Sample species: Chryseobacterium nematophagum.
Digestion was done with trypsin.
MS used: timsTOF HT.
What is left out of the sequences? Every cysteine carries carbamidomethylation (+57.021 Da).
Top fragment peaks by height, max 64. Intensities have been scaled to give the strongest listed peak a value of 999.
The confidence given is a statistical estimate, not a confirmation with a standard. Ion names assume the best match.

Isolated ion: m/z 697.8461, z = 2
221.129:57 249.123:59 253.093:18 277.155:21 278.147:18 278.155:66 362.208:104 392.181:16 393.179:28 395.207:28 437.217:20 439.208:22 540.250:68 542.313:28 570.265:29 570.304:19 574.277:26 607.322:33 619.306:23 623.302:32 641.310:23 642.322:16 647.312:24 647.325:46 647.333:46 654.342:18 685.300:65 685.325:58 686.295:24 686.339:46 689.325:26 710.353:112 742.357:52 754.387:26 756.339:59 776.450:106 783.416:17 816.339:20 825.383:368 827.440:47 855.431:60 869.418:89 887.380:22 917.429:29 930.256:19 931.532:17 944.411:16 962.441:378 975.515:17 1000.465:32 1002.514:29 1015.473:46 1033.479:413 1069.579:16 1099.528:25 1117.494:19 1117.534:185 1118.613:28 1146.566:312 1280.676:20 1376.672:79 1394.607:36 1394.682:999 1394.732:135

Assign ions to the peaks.
278.155 = y2; 393.179 = y3; 540.250 = y4; 710.353 = y6; 825.383 = y7; 962.441 = y8; 1033.479 = y9; 1146.566 = y10; 647.312 = y11++; 249.123 = b2; 362.208 = b3; 570.304 = b5; 685.325 = b6; 742.357 = b7; 855.431 = b8; 1002.514 = b9; 1117.534 = b10; 1015.473 = y9-H2O; 1099.528 = b10-H2O; 221.129 = a2; 542.313 = a5; 827.440 = a8; 689.325 = prec-NH3++; 1394.682 = prec; 253.093 = int. HD; 437.217 = int. IAHD

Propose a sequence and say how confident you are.
1. TFIAHDGLFDMK (99%)
Probable co-eluting peptide: LYDNITTSINIK (2+, m/z 697.88): 277.155 = b2; 392.181 = b3; 619.306 = b5; 776.450 = y7; 1118.613 = y10